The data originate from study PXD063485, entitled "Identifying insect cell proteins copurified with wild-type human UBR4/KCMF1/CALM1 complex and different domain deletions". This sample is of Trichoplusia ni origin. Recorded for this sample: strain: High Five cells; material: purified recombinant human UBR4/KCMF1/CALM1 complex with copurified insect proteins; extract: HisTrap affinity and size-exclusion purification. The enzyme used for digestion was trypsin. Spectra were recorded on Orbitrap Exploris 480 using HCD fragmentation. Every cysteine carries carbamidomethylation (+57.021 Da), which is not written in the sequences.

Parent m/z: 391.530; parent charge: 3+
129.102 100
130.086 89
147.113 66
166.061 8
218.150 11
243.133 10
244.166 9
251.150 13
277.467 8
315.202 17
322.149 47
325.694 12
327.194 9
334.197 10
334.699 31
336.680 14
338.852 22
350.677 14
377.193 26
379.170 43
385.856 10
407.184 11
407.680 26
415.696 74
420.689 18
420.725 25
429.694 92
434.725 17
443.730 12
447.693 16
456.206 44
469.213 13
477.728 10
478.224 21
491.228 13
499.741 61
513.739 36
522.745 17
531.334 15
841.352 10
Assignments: 129.102 is y1-H2O | 130.086 is y1-NH3 | 147.113 is y1 | 218.150 is y2 | 315.202 is y3 | 322.149 is b5(2+) | 338.852 is y9(3+) | 379.170 is b6(2+) | 385.856 is parent-NH3(3+) | 420.689 is b7-H2O(2+) | 429.694 is b7(2+) | 469.213 is b8-H2O(2+) | 478.224 is b8(2+) | 513.739 is b9(2+) | 841.352 is b7-NH3
Proposed sequence: [Carbamyl]-DRRGDNTPAK - 0.65 or none of these - 0.35
Measured neutral mass: 1171.568 Da